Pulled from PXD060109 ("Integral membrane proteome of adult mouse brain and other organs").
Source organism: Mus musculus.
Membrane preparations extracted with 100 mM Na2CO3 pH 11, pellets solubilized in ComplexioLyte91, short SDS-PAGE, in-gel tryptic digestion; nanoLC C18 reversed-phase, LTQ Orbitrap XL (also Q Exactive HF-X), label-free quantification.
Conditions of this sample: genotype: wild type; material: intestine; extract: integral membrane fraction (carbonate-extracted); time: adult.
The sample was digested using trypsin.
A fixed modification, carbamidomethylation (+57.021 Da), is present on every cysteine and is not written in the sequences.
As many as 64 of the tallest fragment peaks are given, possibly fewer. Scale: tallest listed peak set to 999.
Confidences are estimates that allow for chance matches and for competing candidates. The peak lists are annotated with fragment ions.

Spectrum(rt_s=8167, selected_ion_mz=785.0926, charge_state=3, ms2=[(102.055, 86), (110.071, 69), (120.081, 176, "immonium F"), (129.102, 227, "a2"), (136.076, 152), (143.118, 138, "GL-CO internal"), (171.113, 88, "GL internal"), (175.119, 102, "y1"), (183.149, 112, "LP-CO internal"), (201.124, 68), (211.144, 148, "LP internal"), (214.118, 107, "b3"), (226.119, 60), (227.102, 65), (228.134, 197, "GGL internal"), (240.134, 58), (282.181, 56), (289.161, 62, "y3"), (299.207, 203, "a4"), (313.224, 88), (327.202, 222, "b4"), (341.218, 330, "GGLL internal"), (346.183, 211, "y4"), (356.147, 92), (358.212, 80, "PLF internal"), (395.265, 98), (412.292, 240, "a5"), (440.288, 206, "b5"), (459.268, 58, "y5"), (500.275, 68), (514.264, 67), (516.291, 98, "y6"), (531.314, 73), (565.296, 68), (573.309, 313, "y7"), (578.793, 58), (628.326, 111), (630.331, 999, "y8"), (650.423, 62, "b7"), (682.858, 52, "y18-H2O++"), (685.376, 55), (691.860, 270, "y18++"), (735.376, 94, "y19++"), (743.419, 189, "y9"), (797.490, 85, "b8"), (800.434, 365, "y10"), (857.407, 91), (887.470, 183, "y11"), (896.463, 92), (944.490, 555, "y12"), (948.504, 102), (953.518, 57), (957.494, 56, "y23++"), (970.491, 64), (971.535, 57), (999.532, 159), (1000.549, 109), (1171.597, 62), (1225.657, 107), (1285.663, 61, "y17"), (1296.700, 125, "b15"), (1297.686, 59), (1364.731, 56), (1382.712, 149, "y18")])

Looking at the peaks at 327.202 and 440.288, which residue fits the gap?
A residue mass of 113.084, that of leucine or isoleucine (L/I), matches the observed gap of 113.086.

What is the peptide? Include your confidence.
VGGLLPLFSSPGGGGLGSGLGGGLGGGR, 0.99

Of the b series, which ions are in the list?
b3, b4, b5, b7, b8 and b15.

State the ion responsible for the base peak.
The peak at m/z 630.331 belongs to y8, i.e. the last 8 residues (GGGLGGGR), charge 1+.